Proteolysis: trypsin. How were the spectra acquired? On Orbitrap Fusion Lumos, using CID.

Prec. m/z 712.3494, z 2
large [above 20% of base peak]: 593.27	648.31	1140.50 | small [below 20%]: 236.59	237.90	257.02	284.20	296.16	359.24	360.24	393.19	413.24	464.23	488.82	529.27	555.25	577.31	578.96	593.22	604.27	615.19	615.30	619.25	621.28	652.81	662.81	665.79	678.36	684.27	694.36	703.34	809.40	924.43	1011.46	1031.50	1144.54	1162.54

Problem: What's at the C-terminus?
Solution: That is arginine (R).

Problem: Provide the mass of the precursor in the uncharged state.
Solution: 1422.684 Da, the result of (m/z minus 1.00728) times 2.

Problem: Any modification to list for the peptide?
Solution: Yes, it is modified: propionylation on K2 and propionylation on K8.

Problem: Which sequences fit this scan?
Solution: VK[Propionyl]ESDMTK[Propionyl]MSR (probable)

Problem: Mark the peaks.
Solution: 284.20 = b2 | 393.19 = y3 | 413.24 = b3 | 577.31 = y4 | 615.30 = b5 | 662.81 = y10++ | 678.36 = y5 | 703.34 = prec-H2O++ | 809.40 = y6 | 924.43 = y7 | 1011.46 = y8 | 1031.50 = b8 | 1140.50 = y9 | 1144.54 = b9-H2O

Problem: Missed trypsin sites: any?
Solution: None.

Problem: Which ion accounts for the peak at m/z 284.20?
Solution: m/z 284.20: b2, the first 2 residues (VK), charge 1+.

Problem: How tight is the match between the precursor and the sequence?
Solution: A theoretical m/z of 712.3496 puts the error at -0.3 ppm.

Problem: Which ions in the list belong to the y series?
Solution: y3, y4, y5, y6, y7, y8, y9 and y10.